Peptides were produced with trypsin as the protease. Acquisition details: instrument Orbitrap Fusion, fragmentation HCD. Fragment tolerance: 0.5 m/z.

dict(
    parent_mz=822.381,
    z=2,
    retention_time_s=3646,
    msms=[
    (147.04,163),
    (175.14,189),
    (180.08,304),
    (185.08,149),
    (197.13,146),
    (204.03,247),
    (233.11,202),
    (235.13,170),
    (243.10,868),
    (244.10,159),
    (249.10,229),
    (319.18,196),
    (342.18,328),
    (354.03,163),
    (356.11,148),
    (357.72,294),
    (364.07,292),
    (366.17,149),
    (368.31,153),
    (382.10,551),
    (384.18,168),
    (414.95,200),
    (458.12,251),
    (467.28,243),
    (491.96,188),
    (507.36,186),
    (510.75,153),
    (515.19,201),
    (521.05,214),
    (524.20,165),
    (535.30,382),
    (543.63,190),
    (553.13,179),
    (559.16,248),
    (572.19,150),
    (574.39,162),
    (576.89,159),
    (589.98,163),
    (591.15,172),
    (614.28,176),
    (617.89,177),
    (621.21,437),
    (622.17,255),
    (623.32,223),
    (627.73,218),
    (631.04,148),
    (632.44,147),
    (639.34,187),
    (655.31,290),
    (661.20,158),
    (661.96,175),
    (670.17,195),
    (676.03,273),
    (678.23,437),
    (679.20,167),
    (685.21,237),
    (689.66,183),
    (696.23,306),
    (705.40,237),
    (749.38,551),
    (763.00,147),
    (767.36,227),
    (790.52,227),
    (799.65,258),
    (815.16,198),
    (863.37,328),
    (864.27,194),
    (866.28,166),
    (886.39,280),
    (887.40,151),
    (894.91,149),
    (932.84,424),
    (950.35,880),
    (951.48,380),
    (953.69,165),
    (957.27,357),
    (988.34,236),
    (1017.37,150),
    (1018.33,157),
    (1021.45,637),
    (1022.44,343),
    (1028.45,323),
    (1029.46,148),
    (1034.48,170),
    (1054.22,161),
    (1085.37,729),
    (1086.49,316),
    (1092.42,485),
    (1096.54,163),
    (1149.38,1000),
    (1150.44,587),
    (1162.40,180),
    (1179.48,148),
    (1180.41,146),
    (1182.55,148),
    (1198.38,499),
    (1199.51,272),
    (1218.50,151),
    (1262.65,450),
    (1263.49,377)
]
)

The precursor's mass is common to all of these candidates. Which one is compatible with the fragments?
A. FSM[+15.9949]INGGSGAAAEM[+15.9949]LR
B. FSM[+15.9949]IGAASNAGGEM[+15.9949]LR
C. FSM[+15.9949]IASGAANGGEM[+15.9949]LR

FSM[+15.9949]IGAASNAGGEM[+15.9949]LR, candidate B.

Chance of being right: 99%
Labelled peaks: 175.14 [y1], 621.21 [y5], 678.23 [y6], 749.38 [y7], 863.37 [y8], 950.35 [y9], 1021.45 [y10], 1092.42 [y11], 1149.38 [y12], 1262.65 [y13], 705.40 [y14 2+], 235.13 [b2], 382.10 [b3], 661.20 [y6-NH3], 364.07 [b3-H2O], 354.03 [a3], 524.20 [a5], 679.20 [y6 isotope], 864.27 [y8 isotope], 951.48 [y9 isotope], 1022.44 [y10 isotope], 1150.44 [y12 isotope], 1263.49 [y13 isotope]